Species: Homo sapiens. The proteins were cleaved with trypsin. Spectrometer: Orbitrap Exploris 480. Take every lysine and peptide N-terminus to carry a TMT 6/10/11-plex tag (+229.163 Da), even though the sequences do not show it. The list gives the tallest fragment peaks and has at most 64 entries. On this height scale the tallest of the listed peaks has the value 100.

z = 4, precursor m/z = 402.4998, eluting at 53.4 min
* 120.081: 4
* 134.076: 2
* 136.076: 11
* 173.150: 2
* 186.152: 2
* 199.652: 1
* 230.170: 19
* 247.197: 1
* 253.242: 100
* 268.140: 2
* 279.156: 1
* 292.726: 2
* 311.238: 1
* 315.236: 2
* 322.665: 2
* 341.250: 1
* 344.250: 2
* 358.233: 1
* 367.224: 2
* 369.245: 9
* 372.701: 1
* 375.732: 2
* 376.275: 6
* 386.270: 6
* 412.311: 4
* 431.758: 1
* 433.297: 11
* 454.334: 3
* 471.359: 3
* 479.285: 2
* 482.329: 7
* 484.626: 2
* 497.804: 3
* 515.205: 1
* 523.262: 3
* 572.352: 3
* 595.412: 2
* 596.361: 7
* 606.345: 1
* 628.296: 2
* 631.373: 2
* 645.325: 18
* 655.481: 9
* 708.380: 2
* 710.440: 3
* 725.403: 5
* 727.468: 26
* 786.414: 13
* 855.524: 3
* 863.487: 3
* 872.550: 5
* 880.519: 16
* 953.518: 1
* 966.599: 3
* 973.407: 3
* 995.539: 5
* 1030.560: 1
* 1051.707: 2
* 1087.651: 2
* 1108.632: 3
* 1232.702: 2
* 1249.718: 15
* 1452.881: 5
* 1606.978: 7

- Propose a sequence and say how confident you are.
  RLLDQRYGK
Match probability: 0.99

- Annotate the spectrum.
  136.076 = immonium Y | 230.170 = intact tag | 376.275 = y1 | 386.270 = b1 | 433.297 = y2 | 471.359 = a2 | 482.329 = b2-NH3 | 497.804 = b6-NH3(2+) | 595.412 = b3-NH3 | 596.361 = y3 | 710.440 = b4-NH3 | 727.468 = b4 | 855.524 = b5 | 863.487 = y5-NH3 | 880.519 = y5 | 995.539 = y6 | 1108.632 = y7 | 1606.978 = precursor

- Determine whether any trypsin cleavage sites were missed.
  Yes: after R1 and R6 (2 in all).

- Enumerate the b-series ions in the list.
  b1, b4 and b5.

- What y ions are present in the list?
  y1, y2, y3, y5, y6 and y7.

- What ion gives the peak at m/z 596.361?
  What appears at m/z 596.361 is y3, namely the last 3 residues (YGK), charge 1+.